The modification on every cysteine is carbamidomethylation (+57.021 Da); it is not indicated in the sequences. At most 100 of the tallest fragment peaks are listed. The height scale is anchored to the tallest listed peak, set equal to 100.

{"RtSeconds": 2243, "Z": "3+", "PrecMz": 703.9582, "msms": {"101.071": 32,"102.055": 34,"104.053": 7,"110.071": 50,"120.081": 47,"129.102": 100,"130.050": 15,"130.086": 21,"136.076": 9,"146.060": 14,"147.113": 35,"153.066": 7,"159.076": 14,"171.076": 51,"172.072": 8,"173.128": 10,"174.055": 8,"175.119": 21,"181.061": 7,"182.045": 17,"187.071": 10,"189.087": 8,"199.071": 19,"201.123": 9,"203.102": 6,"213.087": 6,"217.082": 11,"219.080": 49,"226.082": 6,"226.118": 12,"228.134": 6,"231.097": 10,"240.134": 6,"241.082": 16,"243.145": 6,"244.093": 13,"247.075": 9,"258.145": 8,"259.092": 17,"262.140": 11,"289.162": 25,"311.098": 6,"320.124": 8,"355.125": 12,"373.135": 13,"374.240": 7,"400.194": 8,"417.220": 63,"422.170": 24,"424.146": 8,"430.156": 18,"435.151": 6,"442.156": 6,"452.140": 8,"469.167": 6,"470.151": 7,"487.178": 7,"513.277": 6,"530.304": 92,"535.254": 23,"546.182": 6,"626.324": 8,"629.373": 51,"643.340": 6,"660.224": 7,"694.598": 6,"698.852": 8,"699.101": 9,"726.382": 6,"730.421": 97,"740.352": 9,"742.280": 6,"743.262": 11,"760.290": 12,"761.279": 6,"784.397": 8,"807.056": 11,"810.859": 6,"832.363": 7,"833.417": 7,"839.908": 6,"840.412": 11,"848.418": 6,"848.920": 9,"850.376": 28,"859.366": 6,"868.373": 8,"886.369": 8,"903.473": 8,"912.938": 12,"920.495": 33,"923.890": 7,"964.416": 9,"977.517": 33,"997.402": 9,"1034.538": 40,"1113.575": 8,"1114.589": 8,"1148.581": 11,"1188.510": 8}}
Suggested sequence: DMQDGFDISHNPW[+31.9898]ICDK (prob. 90%)
Modified residues: dioxidation on W13; Calculated mass: 2108.8568 Da; Explained intensity: 30%; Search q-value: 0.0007; Protein: Leucine-rich HEV glycoprotein (Lrg1, Q91XL1); Protein's organism: Mus musculus; Precursor neutral mass: 2108.853 Da; Order taken from the database: D1-M2, G5-I8, S9-H10, P12-W13
Peaks accounted for: 101.071 is Imm-Q, 104.053 is Imm-M, 110.071 is Imm-H, 120.081 is Imm-F, 129.102 is y1-H2O, 130.086 is y1-NH3, 147.113 is y1, 219.080 is a2, 247.075 is b2, 262.140 is y2, 320.124 is int(DGF), 422.170 is y3, 435.151 is int(DGFD), 535.254 is y4, 810.859 is y13^2, 832.363 is y6-H2O, 850.376 is y6, 859.366 is y14-H2O^2, 868.373 is y14^2, 923.890 is y15-NH3^2, 964.416 is y7, 1188.510 is y9

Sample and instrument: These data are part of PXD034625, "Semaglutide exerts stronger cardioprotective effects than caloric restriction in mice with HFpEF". Material from Mus musculus was analysed. The proteins were cleaved with trypsin. Dissociation method: HCD.